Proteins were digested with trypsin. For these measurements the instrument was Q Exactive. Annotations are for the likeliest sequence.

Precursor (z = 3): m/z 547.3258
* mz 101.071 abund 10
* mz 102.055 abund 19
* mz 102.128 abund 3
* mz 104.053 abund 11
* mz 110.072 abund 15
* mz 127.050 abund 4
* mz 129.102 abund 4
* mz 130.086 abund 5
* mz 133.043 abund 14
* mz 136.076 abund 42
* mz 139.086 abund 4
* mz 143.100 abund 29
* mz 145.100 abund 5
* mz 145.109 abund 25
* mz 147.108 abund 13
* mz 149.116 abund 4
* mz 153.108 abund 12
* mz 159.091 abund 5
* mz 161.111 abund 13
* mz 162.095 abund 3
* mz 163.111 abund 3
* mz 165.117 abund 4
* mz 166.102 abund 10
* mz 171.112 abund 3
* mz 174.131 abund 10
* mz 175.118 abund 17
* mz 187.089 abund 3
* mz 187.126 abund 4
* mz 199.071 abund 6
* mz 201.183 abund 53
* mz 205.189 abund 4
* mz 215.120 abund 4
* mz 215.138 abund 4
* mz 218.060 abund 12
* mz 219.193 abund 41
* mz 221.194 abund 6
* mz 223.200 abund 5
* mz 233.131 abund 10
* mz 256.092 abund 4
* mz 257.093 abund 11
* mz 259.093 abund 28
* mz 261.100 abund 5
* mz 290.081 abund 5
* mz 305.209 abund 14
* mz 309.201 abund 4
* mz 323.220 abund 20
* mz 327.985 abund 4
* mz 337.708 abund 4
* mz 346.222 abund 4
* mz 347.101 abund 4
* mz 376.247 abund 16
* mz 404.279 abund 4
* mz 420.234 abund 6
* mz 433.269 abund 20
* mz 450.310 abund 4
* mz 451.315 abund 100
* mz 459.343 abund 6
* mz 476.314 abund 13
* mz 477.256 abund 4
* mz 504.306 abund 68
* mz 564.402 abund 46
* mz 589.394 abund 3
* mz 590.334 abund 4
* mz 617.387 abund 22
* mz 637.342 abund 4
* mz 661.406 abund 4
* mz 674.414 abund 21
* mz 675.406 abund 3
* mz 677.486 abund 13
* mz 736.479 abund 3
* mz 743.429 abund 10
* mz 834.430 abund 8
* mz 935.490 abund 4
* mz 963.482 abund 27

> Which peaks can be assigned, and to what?
102.055 [Imm-E] | 133.043 [Imm-C(cam)] | 305.209 [whole tag] | 347.101 [int. GC(+57.02)E] | 376.247 [b1] | 433.269 [b2] | 451.315 [y1] | 476.314 [a3] | 504.306 [b3] | 564.402 [y2] | 589.394 [a4] | 617.387 [b4] | 674.414 [b5] | 677.486 [y3] | 834.430 [b6] | 935.490 [a7] | 963.482 [b7]

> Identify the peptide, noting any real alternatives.
(+304.21)-AGAIGC(+57.02)ELLK(+304.21)
Probability: 99%

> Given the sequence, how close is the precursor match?
m/z (calc) = 547.3269; error = -2.0 ppm.

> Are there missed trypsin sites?
Missed cleavages: none.

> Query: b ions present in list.
b1, b2, b3, b4, b5, b6 and b7.